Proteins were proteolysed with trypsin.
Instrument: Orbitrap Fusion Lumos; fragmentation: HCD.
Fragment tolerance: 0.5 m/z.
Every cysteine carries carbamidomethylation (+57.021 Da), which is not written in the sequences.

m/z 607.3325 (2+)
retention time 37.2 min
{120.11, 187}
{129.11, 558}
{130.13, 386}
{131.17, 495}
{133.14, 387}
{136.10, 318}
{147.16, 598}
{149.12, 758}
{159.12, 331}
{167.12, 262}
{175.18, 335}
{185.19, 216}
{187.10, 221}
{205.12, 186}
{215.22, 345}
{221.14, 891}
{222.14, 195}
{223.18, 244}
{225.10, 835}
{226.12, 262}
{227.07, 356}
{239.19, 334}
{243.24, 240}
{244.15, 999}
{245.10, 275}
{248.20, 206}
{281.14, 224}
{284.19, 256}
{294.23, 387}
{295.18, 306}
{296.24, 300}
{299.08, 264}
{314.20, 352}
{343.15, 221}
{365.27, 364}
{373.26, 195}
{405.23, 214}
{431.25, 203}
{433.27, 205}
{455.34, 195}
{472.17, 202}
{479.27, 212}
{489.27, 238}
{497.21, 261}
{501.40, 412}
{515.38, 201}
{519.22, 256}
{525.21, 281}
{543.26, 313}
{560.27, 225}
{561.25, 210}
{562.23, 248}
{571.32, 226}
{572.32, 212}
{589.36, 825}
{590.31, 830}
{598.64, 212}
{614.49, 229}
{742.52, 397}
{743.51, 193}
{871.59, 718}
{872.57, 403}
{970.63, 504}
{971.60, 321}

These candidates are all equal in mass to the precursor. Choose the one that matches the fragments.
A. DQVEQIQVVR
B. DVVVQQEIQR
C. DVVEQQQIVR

A = DQVEQIQVVR. b and y ions that find a matching peak: 10 for A, 3 for B and 5 for C.

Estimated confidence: 0.99
Marked peaks:
* 175.18 = y1
* 244.15 = b2
* 343.15 = b3
* 373.26 = y3
* 472.17 = b4
* 501.40 = y4
* 598.64 = precursor-H2O^2
* 614.49 = y5
* 742.52 = y6
* 743.51 = y6 iso1
* 871.59 = y7
* 872.57 = y7 iso1
* 970.63 = y8
* 971.60 = y8 iso1